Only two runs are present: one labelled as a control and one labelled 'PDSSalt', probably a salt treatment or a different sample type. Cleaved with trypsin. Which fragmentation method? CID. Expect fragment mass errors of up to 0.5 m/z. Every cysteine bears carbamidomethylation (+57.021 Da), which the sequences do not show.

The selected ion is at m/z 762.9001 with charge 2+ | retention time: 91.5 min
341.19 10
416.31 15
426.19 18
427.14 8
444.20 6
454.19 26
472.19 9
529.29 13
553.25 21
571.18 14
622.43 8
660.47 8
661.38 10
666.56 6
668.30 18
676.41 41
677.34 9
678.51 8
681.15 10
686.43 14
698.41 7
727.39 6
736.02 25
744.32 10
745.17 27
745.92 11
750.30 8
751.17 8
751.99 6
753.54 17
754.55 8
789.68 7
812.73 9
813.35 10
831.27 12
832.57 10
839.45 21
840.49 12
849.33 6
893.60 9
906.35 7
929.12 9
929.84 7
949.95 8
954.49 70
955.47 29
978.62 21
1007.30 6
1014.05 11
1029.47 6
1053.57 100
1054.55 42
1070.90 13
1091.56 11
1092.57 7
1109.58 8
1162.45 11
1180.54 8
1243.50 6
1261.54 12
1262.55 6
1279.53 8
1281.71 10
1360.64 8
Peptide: ENDIVDYFIAVVK (high, 99%)
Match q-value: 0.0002 | Measured neutral mass: 1523.786 Da | Order not shown by the fragments: D3-I4, V12-K13
Peak assignments:
416.31: y4
444.20: a4
454.19: b4-H2O
472.19: b4
529.29: y5
553.25: b5-H2O
571.18: b5
668.30: b6-H2O
676.41: y6
677.34: y6 isotope
698.41: y12++
831.27: b7-H2O
839.45: y7
840.49: y7 isotope
849.33: b7
954.49: y8
955.47: y8 isotope
1053.57: y9
1054.55: y9 isotope
1091.56: b9-H2O
1109.58: b9
1162.45: b10-H2O
1180.54: b10
1261.54: b11-H2O
1279.53: b11
1281.71: y11
1360.64: b12-H2O